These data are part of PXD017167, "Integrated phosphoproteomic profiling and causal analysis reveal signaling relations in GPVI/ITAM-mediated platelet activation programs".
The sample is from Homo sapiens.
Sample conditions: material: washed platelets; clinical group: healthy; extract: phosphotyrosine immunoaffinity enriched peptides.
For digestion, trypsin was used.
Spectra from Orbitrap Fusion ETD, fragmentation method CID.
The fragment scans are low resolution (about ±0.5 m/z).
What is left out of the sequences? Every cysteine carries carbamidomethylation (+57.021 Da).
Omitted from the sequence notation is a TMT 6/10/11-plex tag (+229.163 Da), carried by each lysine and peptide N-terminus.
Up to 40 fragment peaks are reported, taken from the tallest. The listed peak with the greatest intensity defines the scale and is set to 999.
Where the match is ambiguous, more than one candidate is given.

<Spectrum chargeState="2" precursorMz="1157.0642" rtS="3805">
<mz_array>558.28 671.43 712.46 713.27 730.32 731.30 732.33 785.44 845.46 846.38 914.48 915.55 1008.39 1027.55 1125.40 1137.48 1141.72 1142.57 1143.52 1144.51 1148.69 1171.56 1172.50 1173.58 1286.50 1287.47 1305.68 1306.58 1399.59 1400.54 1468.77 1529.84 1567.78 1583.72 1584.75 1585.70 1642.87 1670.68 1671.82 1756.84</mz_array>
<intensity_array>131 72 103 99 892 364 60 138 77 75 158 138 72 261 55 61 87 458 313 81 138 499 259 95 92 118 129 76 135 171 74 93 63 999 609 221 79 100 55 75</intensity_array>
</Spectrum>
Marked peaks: y7 at 730.32; y8 +D at 845.46; y9 +Y at 1008.39; y10 +Y at 1171.56; y11 +D at 1286.50; y12 +L at 1399.59; b3 +AQE at 558.28; b4 +L at 671.43; b5 +N at 785.44; b6 +E at 914.48; b7 +L at 1027.55; b8 +D at 1142.57; b9 +Y at 1305.68; b10 +Y at 1468.77; b11 +D at 1583.72; b12 +S at 1670.68; b8-17 at 1125.40; y7 13C at 731.30; b8 13C at 1143.52; y10 13C at 1172.50; b9 13C at 1306.58; b11 13C at 1584.75; b12 13C at 1671.82
Candidates:
  AQELNELDYYDSPSVNAR - 99%
PTMs: only the fixed ones | Elemental formula: C97[13C]4H154N25[15N]O36 | Calculated mass: 2312.1124 Da | Backbone bonds with an ion: 10 of 17 | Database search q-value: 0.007 | Measured neutral mass: 2312.114 Da | Peptide ends: one end was not made by the enzyme | Order taken from the database: A1-E3, P13-R18